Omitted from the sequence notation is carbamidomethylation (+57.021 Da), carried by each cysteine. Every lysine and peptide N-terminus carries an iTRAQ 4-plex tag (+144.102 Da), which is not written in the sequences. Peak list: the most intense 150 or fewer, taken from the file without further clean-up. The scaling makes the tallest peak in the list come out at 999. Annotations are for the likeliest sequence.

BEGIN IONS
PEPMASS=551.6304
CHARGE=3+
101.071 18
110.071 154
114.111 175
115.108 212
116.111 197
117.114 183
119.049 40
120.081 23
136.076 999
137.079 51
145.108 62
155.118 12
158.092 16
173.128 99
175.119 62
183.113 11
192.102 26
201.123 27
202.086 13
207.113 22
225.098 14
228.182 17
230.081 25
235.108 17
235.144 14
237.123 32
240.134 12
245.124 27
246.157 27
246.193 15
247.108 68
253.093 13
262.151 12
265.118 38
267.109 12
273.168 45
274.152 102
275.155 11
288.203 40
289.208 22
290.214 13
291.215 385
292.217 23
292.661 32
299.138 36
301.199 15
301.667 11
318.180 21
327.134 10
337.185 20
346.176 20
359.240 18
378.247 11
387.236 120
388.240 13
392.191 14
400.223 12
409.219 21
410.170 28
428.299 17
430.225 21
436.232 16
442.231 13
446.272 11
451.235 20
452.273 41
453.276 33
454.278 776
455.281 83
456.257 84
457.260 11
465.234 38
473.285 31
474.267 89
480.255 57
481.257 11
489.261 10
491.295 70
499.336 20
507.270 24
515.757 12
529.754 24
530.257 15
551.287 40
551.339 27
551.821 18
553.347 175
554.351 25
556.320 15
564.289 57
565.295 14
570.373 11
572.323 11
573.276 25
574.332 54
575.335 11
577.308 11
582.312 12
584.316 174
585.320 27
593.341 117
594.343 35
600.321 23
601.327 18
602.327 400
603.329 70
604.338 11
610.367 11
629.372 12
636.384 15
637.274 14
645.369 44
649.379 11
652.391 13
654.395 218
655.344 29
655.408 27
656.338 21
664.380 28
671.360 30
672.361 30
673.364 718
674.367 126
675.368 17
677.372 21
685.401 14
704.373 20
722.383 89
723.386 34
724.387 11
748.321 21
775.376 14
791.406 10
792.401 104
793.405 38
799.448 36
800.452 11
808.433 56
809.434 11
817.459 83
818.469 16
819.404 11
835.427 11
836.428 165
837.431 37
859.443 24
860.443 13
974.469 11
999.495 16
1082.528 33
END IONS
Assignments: immonium Y = 136.076, y(2) = 454.278, b(5) = 673.364, b(4) = 602.327, y(1) = 291.215, y(4) = 654.395, reporter ion = 115.108, reporter ion = 116.111, reporter ion = 117.114, y(3) = 553.347, reporter ion = 114.111, b(4)-H2O = 584.316, b(6) = 836.428, b(5)+i = 674.367, b(2) = 387.236, b(1) = 274.152, internal-IS-CO = 173.128, b(3) = 474.267, b(3)-H2O = 456.257, y(2)+i = 455.281, y(5) = 817.459, b(4)+i = 603.329, internal-YT-H2O = 247.108, tag ion = 145.108, a(6) = 808.433, a(4) = 574.332, immonium Y+i = 137.079, a(5) = 645.369, internal-YT = 265.118, b(6)+i = 837.431, y(5)-H2O = 799.448, internal-YY-CO = 299.138, b(8)-H2O = 1082.528, internal-YT-CO = 237.123, internal-IS = 201.123, a(1) = 246.157, b(4)-H2O+i = 585.320, y(3)+i = 554.351, y(1)+i = 292.217, internal-AY-CO = 207.113, b(5)-NH3 = 656.338, immonium Q = 101.071, a(2) = 359.240, internal-AY = 235.108, b(5)+2i = 675.368, y(5)+i = 818.469, b(7) = 999.495, y(4)-H2O = 636.384, b(2)+i = 388.240, y(5)-H2O^2 = 400.223, b(1)+i = 275.155, b(3)-H2O+i = 457.260, b(6)-NH3 = 819.404, a(4)+i = 575.335, a(6)+i = 809.434, y(5)-H2O+i = 800.452, a(3) = 446.272, b(4)+2i = 604.338, internal-IS-H2O = 183.113, internal-YY = 327.134
Leading candidate: EISQAYYTVYK, probability 99%
Modified residues: only the fixed ones
Formula: C72[13C]6H117N15[15N]2O22
Matched intensity: 74%
Protein: Annexin A3 (Anxa3, O35639)
Order not fixed by the main ion series: none

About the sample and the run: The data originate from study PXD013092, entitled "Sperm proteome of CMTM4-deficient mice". Sample species: Mus musculus. Sample conditions: material: sperm; itraq mix: Cmtm4 knockout and wild type. Protease for the digest: trypsin. Measurements were performed with Q Exactive as the instrument.